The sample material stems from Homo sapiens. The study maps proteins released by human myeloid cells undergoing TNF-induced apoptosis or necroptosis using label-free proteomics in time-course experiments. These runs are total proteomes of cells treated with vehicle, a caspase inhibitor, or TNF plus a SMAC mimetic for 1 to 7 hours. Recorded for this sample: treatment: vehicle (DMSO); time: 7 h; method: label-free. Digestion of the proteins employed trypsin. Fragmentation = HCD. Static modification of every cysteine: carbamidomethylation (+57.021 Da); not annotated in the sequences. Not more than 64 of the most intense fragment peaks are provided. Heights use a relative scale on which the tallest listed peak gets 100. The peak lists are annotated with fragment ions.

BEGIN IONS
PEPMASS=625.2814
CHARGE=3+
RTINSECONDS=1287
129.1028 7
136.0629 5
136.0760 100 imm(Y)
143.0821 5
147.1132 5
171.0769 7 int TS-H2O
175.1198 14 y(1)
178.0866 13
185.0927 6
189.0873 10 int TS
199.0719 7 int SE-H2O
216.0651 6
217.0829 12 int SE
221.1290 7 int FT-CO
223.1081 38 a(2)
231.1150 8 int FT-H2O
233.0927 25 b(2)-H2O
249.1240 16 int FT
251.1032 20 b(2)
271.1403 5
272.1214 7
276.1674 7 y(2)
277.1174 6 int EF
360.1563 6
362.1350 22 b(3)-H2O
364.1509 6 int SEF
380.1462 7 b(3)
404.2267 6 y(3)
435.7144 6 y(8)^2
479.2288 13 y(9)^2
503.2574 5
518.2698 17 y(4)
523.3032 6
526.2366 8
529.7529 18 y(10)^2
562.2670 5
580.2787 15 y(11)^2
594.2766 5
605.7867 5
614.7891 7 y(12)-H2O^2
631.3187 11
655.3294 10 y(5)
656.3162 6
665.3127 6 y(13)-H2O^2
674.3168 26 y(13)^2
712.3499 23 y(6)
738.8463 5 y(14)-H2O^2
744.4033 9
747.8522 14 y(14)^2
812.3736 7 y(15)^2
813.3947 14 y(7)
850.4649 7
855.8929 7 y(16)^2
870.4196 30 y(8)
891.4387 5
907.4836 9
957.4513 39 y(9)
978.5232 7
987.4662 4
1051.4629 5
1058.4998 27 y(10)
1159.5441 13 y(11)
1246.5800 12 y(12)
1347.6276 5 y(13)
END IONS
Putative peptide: YSEFTSTTSGTGHNQTR
Reliability: very high, 99%
Modified residues: none | Elemental formula: C77H116N24O31 | Error: -0.8 ppm | Intensity explained: 80% | Organism: Homo sapiens | Observed mass: 1872.822 Da